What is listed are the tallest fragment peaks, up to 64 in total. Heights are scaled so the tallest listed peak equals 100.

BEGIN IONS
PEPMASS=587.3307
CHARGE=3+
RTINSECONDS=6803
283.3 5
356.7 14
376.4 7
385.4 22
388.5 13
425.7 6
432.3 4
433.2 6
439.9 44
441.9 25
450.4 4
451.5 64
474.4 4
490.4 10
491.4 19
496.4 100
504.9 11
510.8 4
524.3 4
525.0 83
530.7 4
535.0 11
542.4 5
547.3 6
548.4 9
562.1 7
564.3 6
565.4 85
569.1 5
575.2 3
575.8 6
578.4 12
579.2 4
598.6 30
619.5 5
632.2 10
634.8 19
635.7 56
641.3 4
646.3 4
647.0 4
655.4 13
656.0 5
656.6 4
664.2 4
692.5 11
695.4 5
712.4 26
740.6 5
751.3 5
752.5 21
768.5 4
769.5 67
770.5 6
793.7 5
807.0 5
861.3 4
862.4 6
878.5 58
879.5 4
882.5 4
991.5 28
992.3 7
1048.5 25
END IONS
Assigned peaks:
y1 451.5
y2 565.4
y3 712.4
y3 2+ 356.7
y4 769.5
y4 2+ 385.4
y5 882.5
y5 2+ 441.9
y6 2+ 535.0
b4 692.5
b5 878.5
b5 2+ 439.9
b6 991.5
b6 2+ 496.4
b7 1048.5
b7 2+ 525.0
b8 2+ 598.6
b9 2+ 655.4
y2-NH3 548.4
y4-NH3 752.5
y4 iso1 770.5
b5 iso1 879.5
b6 iso1 992.3
Likeliest peptide: [TMTpro]-SGWGWLGFNK[TMTpro], 0.99
Mods: a TMTpro tag on the N-terminus and a TMTpro tag on K10
Theoretical neutral mass: 1758.9703 Da
Mass error: +0.0 ppm
Explained intensity: 71%
Protein: Superoxide dismutase [Mn], mitochondrial (Sod2, P09671)
Measured neutral mass: 1758.970 Da
Termini: one end was not made by the enzyme
Stretches of unproven order: S1-G4

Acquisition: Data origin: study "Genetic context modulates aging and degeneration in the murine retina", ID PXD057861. Derived from Mus musculus. Protease for the digest: trypsin. Spectra from Orbitrap Eclipse, fragmentation method CID. Fragment masses are of low resolution, good to about 0.5 m/z.